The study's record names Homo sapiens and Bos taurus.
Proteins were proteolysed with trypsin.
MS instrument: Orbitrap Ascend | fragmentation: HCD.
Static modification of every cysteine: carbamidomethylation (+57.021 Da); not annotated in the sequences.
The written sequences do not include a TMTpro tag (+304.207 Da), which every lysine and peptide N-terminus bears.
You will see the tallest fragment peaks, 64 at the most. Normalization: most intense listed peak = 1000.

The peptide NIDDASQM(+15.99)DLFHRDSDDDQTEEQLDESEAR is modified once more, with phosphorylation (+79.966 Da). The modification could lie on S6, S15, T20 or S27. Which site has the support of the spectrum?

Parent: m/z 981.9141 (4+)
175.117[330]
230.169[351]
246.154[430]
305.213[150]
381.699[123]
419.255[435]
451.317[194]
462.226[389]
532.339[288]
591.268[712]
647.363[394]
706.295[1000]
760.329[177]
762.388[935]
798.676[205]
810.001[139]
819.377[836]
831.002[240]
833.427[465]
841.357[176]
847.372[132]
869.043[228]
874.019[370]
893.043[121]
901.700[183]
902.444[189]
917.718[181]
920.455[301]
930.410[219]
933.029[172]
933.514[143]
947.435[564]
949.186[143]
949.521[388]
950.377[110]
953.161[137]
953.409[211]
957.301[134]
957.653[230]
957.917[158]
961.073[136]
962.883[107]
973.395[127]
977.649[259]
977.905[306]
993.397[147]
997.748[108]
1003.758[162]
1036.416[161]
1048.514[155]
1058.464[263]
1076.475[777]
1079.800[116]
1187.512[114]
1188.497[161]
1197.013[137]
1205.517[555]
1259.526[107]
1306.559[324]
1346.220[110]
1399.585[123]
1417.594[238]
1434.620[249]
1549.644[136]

Evidence: b18+++ at 831.002, y11 at 1306.559 and y12 at 1434.620. Fits S15. Does not fit T20. Judged by b6 at 920.455 and b7 at 1048.514, the fit is to S15 and not to S6. The modification must be on S15, not on S27, to fit y6 at 706.295, y7 at 819.377 and y9 at 1076.475. site: S15 | peptide: NIDDASQM(+15.99)DLFHRDS(+79.97)DDDQTEEQLDESEAR.

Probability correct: 0.98
Peaks accounted for: 175.117 y1 | 246.154 y2 | 462.226 y4 | 591.268 y5 | 706.295 y6 | 819.377 y7 | 947.435 y8 | 1076.475 y9 | 1205.517 y10 | 1306.559 y11 | 1434.620 y12 | 1549.644 y13 | 419.255 b1 | 532.339 b2 | 647.363 b3 | 762.388 b4 | 833.427 b5 | 920.455 b6 | 1048.514 b7 | 831.002 b18+++ | 950.377 b21+++ | 993.397 b22+++ | 930.410 y8-NH3 | 1058.464 y9-H2O | 1187.512 y10-H2O | 1417.594 y12-NH3 | 902.444 b6-H2O | 1197.013 b18-H3PO4++ | 977.649 prec-NH3++++ | 305.213 tag ion | 977.905 prec-NH3++++ 13C